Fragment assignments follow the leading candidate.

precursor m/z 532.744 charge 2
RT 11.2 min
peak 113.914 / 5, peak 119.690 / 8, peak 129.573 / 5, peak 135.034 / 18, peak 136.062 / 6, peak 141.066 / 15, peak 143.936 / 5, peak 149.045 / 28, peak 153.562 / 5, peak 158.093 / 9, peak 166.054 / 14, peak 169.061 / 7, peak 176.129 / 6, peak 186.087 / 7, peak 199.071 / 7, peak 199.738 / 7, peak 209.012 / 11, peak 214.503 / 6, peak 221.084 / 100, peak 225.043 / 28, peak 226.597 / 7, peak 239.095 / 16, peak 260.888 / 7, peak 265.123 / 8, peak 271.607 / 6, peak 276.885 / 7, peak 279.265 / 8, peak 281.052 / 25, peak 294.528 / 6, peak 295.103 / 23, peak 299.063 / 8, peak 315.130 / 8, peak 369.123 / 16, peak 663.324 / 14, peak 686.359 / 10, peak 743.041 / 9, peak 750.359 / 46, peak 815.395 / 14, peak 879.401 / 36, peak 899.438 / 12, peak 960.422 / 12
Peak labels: 166.054: y1+ | 265.123: y2+ | 663.324: y6+ | 750.359: y7+ | 879.401: y8+ | 186.087: b2+ | 315.130: b3+ | 899.438: b9+ | 686.359: y7-CH4SO+ | 169.061: b2-NH3+ | 158.093: a2+
Shortlist: {"NAESGRGQVM[Oxidation]": 0.99}
Chemical formula: C40H69N15O17S
Calculated mass: 1063.4717 Da
Backbone bonds with an ion: 5 of 9
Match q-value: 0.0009
Observed mass: 1063.473 Da
Residues whose order the peaks leave open: N1-A2, G5-Q8

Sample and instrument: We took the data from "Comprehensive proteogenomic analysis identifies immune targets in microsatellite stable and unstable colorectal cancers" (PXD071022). The sample is from Homo sapiens. Experimental condition: material: primary tumor tissue (rectum); clinical group: rectum adenocarcinoma; extract: HLA class I peptides (W6/32 immunoprecipitation). Note that the peptides were measured with no protease digestion. Which instrument? Orbitrap Ascend.